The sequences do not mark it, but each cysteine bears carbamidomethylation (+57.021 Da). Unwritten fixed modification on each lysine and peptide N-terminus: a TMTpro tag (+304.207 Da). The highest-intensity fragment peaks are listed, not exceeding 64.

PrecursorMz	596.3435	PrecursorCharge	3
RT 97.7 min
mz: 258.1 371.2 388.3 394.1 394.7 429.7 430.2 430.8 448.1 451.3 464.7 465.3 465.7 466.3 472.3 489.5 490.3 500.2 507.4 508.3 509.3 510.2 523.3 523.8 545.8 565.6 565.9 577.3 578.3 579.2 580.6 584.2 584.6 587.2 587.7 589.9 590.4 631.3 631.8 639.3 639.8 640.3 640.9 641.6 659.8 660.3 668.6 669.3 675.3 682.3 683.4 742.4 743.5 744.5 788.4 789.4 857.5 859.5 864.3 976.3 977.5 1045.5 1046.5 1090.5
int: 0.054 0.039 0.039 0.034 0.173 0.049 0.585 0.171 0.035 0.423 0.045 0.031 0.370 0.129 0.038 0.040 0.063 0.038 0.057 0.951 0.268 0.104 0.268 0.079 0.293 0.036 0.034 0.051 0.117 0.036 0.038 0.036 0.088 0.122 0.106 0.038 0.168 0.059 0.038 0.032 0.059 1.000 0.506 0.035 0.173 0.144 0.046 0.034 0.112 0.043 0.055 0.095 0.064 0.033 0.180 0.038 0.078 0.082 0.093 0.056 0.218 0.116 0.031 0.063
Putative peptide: AADLLAADFSGK (confidence 99%)
Mods: only the fixed ones
Formula: C68[13C]14H133N15[15N]4O24
Calculated mass: 1786.0122 Da
Error: -2.0 ppm
Bond coverage: 7 of 11
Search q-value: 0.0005
Protein: Multiple C2 and transmembrane domain-containing protein 2 (MCTP2, Q6DN12)
Protein's organism: Homo sapiens
Precursor neutral mass: 1786.009 Da
Residues whose order the peaks leave open: A1-L4, F9-S10
Annotation:
mz,ion
394.7,b5++
430.2,b6++
451.3,y1
464.7,y6++
465.7,b7++
490.3,y2-H2O
500.2,y7++
508.3,y2
509.3,y2 isotope
523.3,b8++
577.3,y3-H2O
578.3,y3-NH3
579.2,y3-NH3 isotope
587.7,b9-H2O++
590.4,p-H2O+++
631.3,b10-H2O++
640.3,b10++
659.8,b11-H2O++
675.3,b4
742.4,y4
788.4,b5
789.4,b5 isotope
857.5,y5
859.5,b6
1045.5,b8
1046.5,b8 isotope

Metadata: Organism of origin: Homo sapiens. Sample details: strain: Ramos; material: cells; extract: streptavidin enrichment of probe-labelled proteins (protein-directed ABPP); method: TMT multiplex, MS3, Orbitrap; multiplexed conditions: DMSO or competitors FWG-1A, FWG-1B, FWG-2A, FWG-2B (50 µM, 3 h) followed by alkyne probes FWG-3A, FWG-3B, FWG-4A, FWG-4B (10 µM, 1 h); fraction: 08. Digestion was done with trypsin. Fragmentation type: CID. Low-resolution MS/MS; allow 0.5 m/z on fragment masses.